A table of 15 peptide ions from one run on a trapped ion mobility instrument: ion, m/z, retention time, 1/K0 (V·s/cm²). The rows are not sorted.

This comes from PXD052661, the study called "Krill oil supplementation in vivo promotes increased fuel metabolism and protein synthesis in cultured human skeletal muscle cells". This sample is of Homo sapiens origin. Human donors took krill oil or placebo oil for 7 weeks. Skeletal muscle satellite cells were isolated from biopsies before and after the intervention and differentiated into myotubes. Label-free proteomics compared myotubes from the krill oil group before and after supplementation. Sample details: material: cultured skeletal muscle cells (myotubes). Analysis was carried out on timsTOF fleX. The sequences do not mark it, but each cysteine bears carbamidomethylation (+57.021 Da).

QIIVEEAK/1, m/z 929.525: 13.3 min, 1/K0 1.275
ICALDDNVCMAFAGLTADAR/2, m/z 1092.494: 47.1 min, 1/K0 1.104
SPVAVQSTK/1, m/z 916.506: 8.0 min, 1/K0 1.273
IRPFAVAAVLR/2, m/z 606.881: 29.7 min, 1/K0 0.880
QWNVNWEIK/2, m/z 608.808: 31.8 min, 1/K0 0.865
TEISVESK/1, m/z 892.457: 9.8 min, 1/K0 1.261
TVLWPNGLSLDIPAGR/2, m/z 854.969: 49.3 min, 1/K0 0.970
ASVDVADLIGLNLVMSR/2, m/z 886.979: 57.3 min, 1/K0 1.013
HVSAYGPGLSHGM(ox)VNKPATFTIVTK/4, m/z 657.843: 21.8 min, 1/K0 0.861
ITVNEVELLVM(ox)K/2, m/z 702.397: 38.3 min, 1/K0 0.909
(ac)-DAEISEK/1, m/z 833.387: 14.4 min, 1/K0 1.200
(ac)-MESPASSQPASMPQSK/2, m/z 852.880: 21.7 min, 1/K0 0.986
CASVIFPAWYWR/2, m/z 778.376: 48.6 min, 1/K0 0.917
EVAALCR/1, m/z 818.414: 10.7 min, 1/K0 1.187
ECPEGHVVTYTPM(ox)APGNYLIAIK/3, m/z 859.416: 35.2 min, 1/K0 0.896